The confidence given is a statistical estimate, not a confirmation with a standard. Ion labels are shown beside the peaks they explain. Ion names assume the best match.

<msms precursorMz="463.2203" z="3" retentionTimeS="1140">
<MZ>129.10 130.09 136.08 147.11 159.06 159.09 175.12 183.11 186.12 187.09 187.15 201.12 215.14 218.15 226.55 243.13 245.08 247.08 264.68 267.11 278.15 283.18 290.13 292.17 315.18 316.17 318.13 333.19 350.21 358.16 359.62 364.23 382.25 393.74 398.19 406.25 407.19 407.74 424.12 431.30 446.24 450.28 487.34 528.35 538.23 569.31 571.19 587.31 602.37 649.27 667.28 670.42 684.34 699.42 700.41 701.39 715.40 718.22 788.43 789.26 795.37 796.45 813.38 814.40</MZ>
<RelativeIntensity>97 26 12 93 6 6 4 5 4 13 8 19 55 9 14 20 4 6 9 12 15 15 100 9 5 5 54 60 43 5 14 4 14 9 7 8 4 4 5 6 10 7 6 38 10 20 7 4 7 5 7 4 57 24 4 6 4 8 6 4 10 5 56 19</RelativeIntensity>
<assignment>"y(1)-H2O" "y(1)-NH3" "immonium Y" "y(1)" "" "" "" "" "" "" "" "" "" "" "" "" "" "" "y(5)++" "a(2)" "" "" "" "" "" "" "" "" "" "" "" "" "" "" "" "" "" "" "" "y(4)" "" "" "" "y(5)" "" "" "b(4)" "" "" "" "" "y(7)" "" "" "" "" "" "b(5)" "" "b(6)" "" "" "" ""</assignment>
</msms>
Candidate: MYM[+15.9949]EM[+15.9949]AAPGKVK
Confidence: 70%
Runners-up: M[+15.9949]YMEM[+15.9949]AAPGKVK [25%]
Neutral mass: 1386.639 Da

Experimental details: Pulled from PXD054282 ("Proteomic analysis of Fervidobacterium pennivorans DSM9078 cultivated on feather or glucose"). The sample originates from Fervidobacterium pennivorans DSM 9078. Conditions of this sample: strain: DSM 9078; genome: CP003260. Proteins were digested with trypsin. Mass spectrometer used: Orbitrap Exploris 480.